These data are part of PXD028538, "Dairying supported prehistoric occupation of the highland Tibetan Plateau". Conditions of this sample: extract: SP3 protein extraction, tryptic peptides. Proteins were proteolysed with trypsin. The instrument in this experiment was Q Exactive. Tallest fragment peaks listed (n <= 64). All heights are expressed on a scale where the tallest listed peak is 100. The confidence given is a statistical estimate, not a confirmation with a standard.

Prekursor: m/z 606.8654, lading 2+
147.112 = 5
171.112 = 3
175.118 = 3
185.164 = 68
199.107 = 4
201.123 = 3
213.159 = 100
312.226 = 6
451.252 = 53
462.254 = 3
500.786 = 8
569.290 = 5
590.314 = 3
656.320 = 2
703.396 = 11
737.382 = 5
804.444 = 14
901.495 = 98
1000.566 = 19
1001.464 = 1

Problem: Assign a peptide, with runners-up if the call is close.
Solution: VIVPTIQESVK (confidence 0.99)

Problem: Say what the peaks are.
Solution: {"y1": 147.112, "y4": 462.254, "y5": 590.314, "y6": 703.396, "y7": 804.444, "y8": 901.495, "y8++": 451.252, "y9": 1000.566, "y9++": 500.786, "b2": 213.159, "b3": 312.226, "a2": 185.164, "internal PT-CO": 171.112, "internal PT": 199.107, "internal PTIQE": 569.290, "internal PTIQES": 656.320}

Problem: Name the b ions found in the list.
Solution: b2 and b3.